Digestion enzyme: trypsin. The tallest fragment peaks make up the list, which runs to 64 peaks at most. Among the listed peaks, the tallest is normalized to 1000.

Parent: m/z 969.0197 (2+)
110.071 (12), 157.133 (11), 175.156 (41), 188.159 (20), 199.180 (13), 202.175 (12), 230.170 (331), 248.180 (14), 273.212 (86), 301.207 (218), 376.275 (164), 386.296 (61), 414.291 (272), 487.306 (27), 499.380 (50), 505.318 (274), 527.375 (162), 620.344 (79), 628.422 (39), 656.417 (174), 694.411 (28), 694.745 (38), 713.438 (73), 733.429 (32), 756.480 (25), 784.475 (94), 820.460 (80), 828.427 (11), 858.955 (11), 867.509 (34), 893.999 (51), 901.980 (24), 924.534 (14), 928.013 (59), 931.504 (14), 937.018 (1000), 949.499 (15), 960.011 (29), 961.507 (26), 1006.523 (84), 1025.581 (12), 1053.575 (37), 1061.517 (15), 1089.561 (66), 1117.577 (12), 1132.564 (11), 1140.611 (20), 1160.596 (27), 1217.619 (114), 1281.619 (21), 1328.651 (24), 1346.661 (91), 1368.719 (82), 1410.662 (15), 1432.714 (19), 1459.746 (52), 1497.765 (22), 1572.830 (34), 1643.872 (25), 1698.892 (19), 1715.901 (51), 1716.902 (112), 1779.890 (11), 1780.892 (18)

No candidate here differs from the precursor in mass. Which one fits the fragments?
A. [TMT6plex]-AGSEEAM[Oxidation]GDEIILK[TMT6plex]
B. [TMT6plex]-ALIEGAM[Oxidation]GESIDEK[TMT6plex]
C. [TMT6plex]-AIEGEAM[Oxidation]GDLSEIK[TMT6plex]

Option B.

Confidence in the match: 99%
Annotated peaks: {"whole tag": 230.17, "a1": 273.21, "b1": 301.21, "y1": 376.28, "a2": 386.30, "b2": 414.29, "y2-H2O": 487.31, "a3": 499.38, "y2": 505.32, "b3": 527.38, "y3": 620.34, "a4": 628.42, "b4": 656.42, "b5": 713.44, "y4": 733.43, "a6": 756.48, "b6": 784.48, "y5": 820.46, "b7-CH4SO": 867.51, "b8-CH4SO": 924.53, "b7": 931.50, "p-CH4SO²⁺": 937.02, "y6": 949.50, "p-H2O²⁺": 960.01, "y7": 1006.52, "b9-CH4SO": 1053.58, "y8-CH4SO": 1089.56, "b9": 1117.58, "b10-CH4SO": 1140.61, "y9-CH4SO": 1160.60, "y10-CH4SO": 1217.62, "y10": 1281.62, "y11-CH4SO": 1346.66, "b12-CH4SO": 1368.72, "y11": 1410.66, "b12": 1432.71, "y12-CH4SO": 1459.75, "b13-CH4SO": 1497.77, "y13-CH4SO": 1572.83}